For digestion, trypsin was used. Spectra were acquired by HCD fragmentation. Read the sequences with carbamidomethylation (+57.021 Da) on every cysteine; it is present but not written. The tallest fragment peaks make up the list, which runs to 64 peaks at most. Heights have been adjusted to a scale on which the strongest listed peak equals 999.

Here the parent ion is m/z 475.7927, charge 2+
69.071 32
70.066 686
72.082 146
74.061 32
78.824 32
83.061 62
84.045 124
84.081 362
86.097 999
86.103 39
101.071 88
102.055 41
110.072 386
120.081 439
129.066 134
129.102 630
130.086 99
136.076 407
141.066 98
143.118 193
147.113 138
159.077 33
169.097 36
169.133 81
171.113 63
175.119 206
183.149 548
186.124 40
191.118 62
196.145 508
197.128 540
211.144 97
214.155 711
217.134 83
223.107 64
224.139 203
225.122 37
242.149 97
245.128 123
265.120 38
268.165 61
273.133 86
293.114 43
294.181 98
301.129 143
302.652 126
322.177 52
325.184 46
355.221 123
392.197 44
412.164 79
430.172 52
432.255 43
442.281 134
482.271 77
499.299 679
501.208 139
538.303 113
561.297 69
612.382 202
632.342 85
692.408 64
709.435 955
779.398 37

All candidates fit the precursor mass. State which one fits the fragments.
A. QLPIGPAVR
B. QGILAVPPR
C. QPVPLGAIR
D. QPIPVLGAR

A, which is QLPIGPAVR. The b and y ions that match come to 7 for A, 1 for B, 2 for C and 2 for D.

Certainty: 99%
Peaks accounted for: 70.07 immonium P, 72.08 immonium V, 84.05 immonium Q-NH3, 86.10 immonium L/I, 101.07 a1, 143.12 int IG-CO, 169.10 int PA, 171.11 int IG, 175.12 y1, 183.15 int LP-CO, 211.14 int LP, 214.16 a2, 224.14 b2-H2O, 225.12 b2-NH3, 242.15 b2, 268.17 int PIG, 322.18 b3-NH3, 355.22 y7++, 442.28 y4, 482.27 y5-NH3, 499.30 y5, 612.38 y6, 692.41 y7-NH3, 709.44 y7